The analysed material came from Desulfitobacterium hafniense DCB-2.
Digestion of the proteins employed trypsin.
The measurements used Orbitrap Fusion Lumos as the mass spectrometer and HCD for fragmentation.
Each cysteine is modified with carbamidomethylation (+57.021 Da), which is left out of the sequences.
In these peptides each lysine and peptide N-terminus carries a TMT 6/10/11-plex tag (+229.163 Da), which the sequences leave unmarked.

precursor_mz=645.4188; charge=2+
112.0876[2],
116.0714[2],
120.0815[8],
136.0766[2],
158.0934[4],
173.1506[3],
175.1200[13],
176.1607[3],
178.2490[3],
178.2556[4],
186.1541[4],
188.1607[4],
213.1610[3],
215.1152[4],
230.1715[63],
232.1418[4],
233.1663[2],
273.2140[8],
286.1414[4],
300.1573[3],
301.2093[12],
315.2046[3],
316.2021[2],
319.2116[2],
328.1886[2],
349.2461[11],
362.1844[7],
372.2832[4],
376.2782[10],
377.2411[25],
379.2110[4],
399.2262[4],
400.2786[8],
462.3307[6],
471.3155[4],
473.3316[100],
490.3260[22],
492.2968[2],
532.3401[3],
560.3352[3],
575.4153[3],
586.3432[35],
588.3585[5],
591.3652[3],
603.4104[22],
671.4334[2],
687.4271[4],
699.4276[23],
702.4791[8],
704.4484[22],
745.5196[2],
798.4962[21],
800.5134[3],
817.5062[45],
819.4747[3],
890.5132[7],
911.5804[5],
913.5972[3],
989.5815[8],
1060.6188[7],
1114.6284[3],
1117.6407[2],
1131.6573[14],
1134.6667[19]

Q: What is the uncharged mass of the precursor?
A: 1288.823 Da; that is (m/z − 1.00728) times 2.

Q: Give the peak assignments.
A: [(376.2782, "y1 +K"), (473.3316, "y2 +P"), (588.3585, "y3 +D"), (687.4271, "y4 +V"), (800.5134, "y5 +L"), (913.5972, "y6 +L"), (377.2411, "b1 +F"), (490.3260, "b2 +L"), (603.4104, "b3 +L"), (702.4791, "b4 +V"), (817.5062, "b5 +D"), (349.2461, "a1"), (462.3307, "a2"), (575.4153, "a3"), (213.1610, "internal LV"), (328.1886, "internal LVD"), (120.0815, "imm. F"), (230.1715, "tag ion")]

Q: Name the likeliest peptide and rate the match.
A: FLLVDPK, probability 0.90 or FILVDPK, probability 0.10
Leucine and isoleucine cannot be told apart here.

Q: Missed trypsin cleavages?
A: No site was missed.

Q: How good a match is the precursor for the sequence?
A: The calculated m/z equals 645.4153; accordingly, the error equals +5.4 ppm.